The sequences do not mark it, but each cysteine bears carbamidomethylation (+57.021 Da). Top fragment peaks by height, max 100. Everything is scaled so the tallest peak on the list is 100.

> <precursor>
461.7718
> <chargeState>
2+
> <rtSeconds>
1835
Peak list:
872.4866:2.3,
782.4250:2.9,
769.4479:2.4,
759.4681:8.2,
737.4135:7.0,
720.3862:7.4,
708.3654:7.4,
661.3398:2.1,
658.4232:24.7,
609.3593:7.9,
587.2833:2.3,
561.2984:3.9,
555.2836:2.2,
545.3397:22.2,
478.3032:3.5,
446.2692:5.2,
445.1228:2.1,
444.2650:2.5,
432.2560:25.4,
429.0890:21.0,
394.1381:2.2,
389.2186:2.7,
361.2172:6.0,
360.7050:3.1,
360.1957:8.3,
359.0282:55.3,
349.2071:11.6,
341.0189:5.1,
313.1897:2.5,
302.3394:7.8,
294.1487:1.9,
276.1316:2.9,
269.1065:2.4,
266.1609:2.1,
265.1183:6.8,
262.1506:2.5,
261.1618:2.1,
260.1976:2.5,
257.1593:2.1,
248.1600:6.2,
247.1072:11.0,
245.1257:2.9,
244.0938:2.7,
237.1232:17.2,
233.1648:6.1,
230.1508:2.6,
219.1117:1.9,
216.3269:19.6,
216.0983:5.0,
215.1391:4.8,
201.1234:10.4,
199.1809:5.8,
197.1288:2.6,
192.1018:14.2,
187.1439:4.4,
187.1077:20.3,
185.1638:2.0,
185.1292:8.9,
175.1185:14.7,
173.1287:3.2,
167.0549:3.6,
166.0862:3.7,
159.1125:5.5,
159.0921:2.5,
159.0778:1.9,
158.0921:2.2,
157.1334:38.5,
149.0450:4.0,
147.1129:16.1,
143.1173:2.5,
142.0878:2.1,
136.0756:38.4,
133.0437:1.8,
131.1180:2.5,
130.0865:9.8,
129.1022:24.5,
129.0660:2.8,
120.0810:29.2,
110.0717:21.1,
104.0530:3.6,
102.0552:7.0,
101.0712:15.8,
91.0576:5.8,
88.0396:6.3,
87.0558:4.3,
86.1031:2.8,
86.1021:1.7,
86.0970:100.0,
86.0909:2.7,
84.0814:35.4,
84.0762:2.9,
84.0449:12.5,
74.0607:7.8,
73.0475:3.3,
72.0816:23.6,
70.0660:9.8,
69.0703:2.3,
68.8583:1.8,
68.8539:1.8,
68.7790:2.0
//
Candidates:
* YTLIAVSR | 0.99
Elemental formula: C42H71N11O12
Monoisotopic mass: 921.5284 Da
Precursor error: +0.7 ppm
Explained intensity: 34%
Bonds covered: 7 of 7
Order not shown by the fragments: none
Peak identities: y1 at 175.12; y2 at 262.15; y3 at 361.22; y4 at 432.26; y5 at 545.34; y6 at 658.42; y7 at 759.47; b2 at 265.12; y1-NH3 at 158.09; y2-NH3 at 245.13; b2-H2O at 247.11; a2 at 237.12; immonium V at 72.08; immonium T at 74.06; immonium L/I at 86.10; immonium Y at 136.08

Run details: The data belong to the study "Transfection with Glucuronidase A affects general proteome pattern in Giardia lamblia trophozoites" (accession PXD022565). The analysed material came from Giardia duodenalis assemblage B. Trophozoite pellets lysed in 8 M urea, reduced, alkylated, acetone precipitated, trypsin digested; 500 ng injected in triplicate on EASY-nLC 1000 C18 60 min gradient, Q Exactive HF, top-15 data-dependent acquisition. Sample conditions: strain: WBC6; material: trophozoites; genotype: wild type (untransfected); medium: modified TYI-S-33. The peptides come from proteins digested with trypsin. The instrument was Q Exactive HF, and the fragmentation method was HCD.